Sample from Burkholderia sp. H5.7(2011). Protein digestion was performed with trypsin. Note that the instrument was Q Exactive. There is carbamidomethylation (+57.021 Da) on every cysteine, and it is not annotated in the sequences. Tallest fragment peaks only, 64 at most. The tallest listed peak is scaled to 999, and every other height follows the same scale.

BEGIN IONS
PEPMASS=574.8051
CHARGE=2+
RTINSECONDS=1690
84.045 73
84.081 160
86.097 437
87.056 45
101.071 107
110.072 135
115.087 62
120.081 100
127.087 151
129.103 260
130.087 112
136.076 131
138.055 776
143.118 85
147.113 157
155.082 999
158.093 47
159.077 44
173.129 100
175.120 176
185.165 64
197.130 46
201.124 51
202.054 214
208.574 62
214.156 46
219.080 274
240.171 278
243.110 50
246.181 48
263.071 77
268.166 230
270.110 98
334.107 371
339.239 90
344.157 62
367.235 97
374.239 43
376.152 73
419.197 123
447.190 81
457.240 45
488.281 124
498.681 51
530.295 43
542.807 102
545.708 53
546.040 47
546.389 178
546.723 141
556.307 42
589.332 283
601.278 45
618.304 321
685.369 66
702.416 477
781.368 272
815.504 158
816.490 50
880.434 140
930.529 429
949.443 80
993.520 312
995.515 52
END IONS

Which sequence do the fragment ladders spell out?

The neutral mass is 1147.596 Da for the 2+ precursor at m/z 574.8051.

y ions: C-terminus first, starting mass water plus a proton (19.018):
y1 147.113: +128.095 = K
y2 246.181: +99.068 = V
y3 374.239: +128.058 = Q
y4 488.281: +114.042 = N
y5 589.332: +101.051 = T
y6 702.416: +113.084 = L/I
y7 815.504: +113.088 = L/I
y8 930.529: +115.025 = D
MH+ - last y ion: 218.07 = maybe A + M(+15.99), or M + S; order not shown

The b ladder begins at 1.007 (a proton) and is read from the N-terminus:
b2 219.080: +218.073 = maybe A + M(+15.99), or M + S; order not shown
b3 334.107: +115.027 = D
b4 447.190: +113.083 = L/I

Putting the steps together: [218.073 Da]DLLTNQVK. This is not a full sequence. Each L may be isoleucine.

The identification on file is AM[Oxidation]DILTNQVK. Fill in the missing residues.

The gap of 218.073 is AM[Oxidation], calculated 218.073.
The peptide's calculated mass is 1147.591 Da.

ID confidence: firm, 99%
Explained peaks: y1 = 147.113 | y2 = 246.181 | y3 = 374.239 | y4 = 488.281 | y5 = 589.332 | y6 = 702.416 | y7 = 815.504 | y8 = 930.529 | b2 = 219.080 | b3 = 334.107 | b4 = 447.190 | y1-H2O = 129.103 | y1-NH3 = 130.087 | b2-CH4SO = 155.082 | b3-CH4SO = 270.110 | a4 = 419.197 | precursor-CH4SO²⁺ = 542.807 | TNQ internal = 344.157 | M[Oxidation]DI internal = 376.152 | LTNQ internal = 457.240 | imm. Q-NH3 = 84.045 | imm. K-NH3 = 84.081 | imm. L/I = 86.097 | imm. N = 87.056 | imm. Q = 101.071